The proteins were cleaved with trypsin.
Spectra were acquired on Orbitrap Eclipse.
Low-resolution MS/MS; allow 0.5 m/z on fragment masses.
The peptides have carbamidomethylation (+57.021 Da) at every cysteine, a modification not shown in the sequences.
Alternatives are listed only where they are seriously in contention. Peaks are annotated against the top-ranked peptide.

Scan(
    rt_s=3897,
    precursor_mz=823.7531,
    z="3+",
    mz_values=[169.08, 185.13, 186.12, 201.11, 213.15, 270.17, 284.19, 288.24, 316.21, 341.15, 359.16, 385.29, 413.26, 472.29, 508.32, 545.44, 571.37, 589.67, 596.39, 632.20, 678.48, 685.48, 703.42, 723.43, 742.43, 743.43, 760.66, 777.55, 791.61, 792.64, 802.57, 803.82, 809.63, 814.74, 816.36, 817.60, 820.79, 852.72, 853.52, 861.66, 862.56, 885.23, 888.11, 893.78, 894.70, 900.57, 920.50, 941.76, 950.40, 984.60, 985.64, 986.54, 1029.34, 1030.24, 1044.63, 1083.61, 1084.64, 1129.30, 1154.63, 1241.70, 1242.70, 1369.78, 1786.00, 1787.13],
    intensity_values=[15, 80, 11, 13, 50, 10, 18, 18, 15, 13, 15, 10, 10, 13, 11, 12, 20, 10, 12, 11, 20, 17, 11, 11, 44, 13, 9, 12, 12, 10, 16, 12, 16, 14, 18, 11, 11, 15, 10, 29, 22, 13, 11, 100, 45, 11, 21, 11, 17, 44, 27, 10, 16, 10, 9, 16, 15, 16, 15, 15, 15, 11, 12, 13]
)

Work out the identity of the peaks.
508.32: y4; 742.43: y6 +PH; 984.60: y9 +GGQ; 1083.61: y10 +V; 1154.63: y11 +A; 1241.70: y12 +S; 1369.78: y14 +GA; 685.48: y14 2+; 809.63: y16 2+ +FT; 1786.00: y18 +PA; 893.78: y18 2+; 596.39: y18 3+; 950.40: y19 2+ +L; 1029.34: y21 2+ +SA; 1129.30: y23 2+ +AE; 213.15: b2 +LV; 284.19: b3 +A; 413.26: b4 +E; 571.37: b6 +SA; 852.72: b9 +LPA; 791.61: b18-H2O 2+; 185.13: a2; 385.29: a4; 472.29: a5; 1787.13: y18 iso1

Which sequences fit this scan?
#1 LVAESALPAFTGASAVGGQPHM[Oxidation]VDK - 0.99